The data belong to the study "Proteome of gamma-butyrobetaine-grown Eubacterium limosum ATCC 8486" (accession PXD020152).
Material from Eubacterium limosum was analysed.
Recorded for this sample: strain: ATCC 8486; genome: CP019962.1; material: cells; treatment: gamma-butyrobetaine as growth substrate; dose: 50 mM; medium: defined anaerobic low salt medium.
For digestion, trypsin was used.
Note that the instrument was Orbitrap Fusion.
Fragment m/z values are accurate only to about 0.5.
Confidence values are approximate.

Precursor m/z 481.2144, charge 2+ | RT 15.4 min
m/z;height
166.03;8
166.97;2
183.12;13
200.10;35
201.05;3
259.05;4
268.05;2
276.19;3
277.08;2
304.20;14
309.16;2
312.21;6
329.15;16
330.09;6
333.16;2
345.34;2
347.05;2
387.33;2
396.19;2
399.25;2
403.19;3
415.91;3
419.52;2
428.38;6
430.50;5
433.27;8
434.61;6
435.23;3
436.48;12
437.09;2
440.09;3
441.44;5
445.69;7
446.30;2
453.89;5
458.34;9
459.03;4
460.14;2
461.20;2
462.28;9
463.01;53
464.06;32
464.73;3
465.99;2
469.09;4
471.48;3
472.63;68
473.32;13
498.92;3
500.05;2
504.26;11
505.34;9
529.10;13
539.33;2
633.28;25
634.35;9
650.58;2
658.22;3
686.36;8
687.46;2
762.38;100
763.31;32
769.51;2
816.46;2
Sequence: AQEEAEER
Confidence in the match: 99%
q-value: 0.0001
From protein: Pyruvate:ferredoxin oxidoreductase (nifJ, A0AAC9W427)
Position in protein: 1159-1166
Protein's organism: Eubacterium limosum
Order not fixed by the main ion series: E7-R8
Identified fragments: y(6) 762.38 | parent-H2O^2 472.63 | b(2) 200.10 | y(6)+i 763.31 | y(5) 633.28 | b(3) 329.15 | y(2) 304.20 | b(2)-NH3 183.12 | b(5) 529.10 | y(4) 504.26 | b(4) 458.34 | y(5)+i 634.35 | y(3) 433.27 | y(7)^2 445.69 | b(3)-NH3 312.21 | b(6) 658.22